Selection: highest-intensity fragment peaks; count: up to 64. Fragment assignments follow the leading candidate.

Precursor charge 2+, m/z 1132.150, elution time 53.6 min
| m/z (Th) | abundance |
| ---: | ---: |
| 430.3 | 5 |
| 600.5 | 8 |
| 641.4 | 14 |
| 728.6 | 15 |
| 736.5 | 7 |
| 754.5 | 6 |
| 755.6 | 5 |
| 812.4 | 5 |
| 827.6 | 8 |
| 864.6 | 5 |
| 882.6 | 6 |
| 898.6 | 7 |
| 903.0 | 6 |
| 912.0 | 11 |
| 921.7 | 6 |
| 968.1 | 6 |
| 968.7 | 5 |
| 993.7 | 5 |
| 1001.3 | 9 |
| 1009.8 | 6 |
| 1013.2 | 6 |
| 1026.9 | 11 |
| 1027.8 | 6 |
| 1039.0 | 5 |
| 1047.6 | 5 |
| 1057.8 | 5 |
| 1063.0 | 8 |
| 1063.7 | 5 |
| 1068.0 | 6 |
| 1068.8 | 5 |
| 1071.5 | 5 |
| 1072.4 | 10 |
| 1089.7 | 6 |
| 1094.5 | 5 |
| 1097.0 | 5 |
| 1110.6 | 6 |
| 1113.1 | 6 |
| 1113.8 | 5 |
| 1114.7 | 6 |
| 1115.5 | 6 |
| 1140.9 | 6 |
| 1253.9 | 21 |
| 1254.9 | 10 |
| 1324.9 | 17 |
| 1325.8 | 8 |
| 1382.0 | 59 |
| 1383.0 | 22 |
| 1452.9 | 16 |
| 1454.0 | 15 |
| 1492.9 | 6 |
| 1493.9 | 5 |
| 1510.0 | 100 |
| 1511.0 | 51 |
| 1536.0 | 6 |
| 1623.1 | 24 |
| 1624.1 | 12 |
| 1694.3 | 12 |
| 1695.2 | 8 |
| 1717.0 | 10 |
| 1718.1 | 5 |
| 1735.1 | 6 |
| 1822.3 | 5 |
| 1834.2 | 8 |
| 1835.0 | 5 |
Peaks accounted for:
y4 430.3
y6 +AV 600.5
y7 +K 728.6
y8 +V 827.6
y9 +A 898.6
y10 +Q 1026.9
y11 +N 1140.9
y12 +L 1253.9
y13 +A 1324.9
y14 +G 1382.0
y15 +A 1452.9
y16 +G 1510.0
y17 +I 1623.1
y18 +A 1694.3
y19 +Q 1822.3
y19^2 912.0
y20^2 +I 968.1
b7 641.4
b8 +I 754.5
b10 +GA 882.6
b17 1536.0
b19 +KA 1735.1
b20 +V 1834.2
y16-NH3 1492.9
b8-H2O 736.5
b10-H2O 864.6
b11-H2O 921.7
b12-NH3 993.7
b19-H2O 1717.0
y10 13C 1027.8
y12 13C 1254.9
y13 13C 1325.8
y14 13C 1383.0
y15 13C 1454.0
y16-NH3 13C 1493.9
y16 13C 1511.0
y17 13C 1624.1
y18 13C 1695.2
b20 13C 1835.0
Possible peptides:
1. GAAEIQAIGAGALNQAVKAVAIAR	0.99
Monoisotopic mass: 2262.2808 Da
Explained intensity: 79%
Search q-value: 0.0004
Protein match: Stage V sporulation protein S (spoVS, P45693)
Residues: 27-50
Organism: Bacillus subtilis
Neutral mass: 2262.285 Da
Residues the ladder does not order: G1-E4, A21-R24

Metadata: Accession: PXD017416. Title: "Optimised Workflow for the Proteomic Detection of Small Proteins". Material from Bacillus subtilis subsp. subtilis str. 168 was analysed. Conditions of this sample: strain: 168 trp+; material: cells (intracellular proteins); extract: Arg-C digest; method: LTQ Orbitrap Elite, CID. Fragmentation was carried out by CID. The fragment scans are low resolution (about ±0.5 m/z).